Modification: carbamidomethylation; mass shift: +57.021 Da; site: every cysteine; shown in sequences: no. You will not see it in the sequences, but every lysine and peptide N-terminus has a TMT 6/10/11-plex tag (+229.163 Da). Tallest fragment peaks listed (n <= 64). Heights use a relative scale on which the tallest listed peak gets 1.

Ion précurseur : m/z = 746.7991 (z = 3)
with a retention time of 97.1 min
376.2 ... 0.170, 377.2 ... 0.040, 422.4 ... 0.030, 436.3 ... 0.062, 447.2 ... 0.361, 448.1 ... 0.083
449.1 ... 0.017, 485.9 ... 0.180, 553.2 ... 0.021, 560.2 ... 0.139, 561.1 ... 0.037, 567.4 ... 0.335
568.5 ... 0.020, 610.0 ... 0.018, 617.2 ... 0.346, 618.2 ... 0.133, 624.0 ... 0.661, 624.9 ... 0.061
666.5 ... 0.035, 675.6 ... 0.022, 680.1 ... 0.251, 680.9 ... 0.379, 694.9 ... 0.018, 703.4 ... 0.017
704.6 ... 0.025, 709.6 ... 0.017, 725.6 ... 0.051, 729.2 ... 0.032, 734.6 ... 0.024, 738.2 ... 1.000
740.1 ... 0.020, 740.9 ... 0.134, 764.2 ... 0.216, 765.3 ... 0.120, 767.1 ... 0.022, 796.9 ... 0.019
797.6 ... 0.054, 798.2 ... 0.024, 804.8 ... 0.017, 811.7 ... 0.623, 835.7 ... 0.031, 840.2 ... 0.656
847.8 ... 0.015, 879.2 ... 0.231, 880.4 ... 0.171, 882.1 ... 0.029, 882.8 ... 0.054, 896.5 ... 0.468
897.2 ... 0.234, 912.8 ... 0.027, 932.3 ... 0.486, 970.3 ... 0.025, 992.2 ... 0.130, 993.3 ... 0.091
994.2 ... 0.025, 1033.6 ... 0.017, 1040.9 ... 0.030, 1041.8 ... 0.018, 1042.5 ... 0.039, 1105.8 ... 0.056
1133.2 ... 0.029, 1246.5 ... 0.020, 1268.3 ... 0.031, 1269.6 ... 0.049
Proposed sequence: KGNLVYIIDFGLAK (prob. 99%)
Calculated mass: 2237.3756 Da
Share of listed intensity explained: 80%
Bond coverage: 10 of 13
Labelled peaks: b9++ 738.2 | b7++ 624.0 | b11++ 840.2 | b10++ 811.7 | b13++ 932.3 | b12++ 896.5 | b8++ 680.9 | y2 447.2 | y4 617.2 | b6++ 567.4 | y6 879.2 | y5 764.2 | b5++ 485.9 | y1 376.2 | y3 560.2 | y4 13C 618.2 | y7 992.2 | y5 13C 765.3 | y7 13C 993.3 | y2 13C 448.1 | b4++ 436.3 | y1 13C 377.2 | y3 13C 561.1 | b5 970.3 | y8++ 553.2 | b7 1246.5

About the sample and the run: This one is from Mus musculus. The digestion used trypsin. MS2 fragmentation method: CID. Fragments were measured at unit resolution, so match them within 0.5 m/z.